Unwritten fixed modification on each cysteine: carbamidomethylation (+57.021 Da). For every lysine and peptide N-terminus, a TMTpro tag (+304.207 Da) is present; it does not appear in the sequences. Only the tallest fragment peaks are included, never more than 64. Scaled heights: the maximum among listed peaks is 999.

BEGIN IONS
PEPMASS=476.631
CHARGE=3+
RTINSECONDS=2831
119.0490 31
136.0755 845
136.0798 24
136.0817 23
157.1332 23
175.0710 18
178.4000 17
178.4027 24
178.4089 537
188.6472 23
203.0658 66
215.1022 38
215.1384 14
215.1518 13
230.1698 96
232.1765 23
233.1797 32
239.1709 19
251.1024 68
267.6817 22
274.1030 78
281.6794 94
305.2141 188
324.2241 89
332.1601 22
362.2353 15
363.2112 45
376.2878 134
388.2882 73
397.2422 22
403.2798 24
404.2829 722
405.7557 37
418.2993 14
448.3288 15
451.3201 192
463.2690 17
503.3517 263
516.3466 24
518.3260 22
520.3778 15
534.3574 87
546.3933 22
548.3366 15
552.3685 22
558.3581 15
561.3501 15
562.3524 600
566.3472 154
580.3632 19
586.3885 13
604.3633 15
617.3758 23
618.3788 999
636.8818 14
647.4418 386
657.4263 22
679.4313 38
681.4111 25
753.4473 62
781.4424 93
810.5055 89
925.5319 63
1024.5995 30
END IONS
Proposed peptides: {"VVDYLT[Dehydrated]K": "probable, 90%"}
Modifications: dehydration on T6
Molecular formula: C55[13C]14H112N10[15N]4O17
Share of listed intensity explained: 64%
Backbone bonds with an ion: 6 of 6
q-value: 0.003
Taxon: Homo sapiens
Identified fragments: 451.3201 = y1 | 534.3574 = y2 | 267.6817 = y2²⁺ | 647.4418 = y3 | 324.2241 = y3²⁺ | 810.5055 = y4 | 405.7557 = y4²⁺ | 925.5319 = y5 | 463.2690 = y5²⁺ | 1024.5995 = y6 | 404.2829 = b1 | 503.3517 = b2 | 618.3788 = b3 | 781.4424 = b4 | 516.3466 = y2-H2O | 397.2422 = y4-NH3²⁺ | 376.2878 = a1 | 753.4473 = a4 | 215.1022 = internal VD | 136.0755 = imm Y | 305.2141 = whole tag

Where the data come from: Species of origin: Homo sapiens. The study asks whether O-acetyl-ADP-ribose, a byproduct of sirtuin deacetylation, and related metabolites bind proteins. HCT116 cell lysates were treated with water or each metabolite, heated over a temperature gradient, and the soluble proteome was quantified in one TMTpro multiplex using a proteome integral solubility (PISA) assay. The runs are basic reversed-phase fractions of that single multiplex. Sample details: strain: HCT116; material: cell lysate; extract: soluble fraction after 48-58 °C heat gradient; multiplexed treatments: water control, O-acetyl-ADP-ribose, ADP-ribose, nicotinamide, NAD, AMP (1 mM each). Digested with trypsin. Fragment spectra were generated by HCD and measured on Orbitrap Fusion Lumos.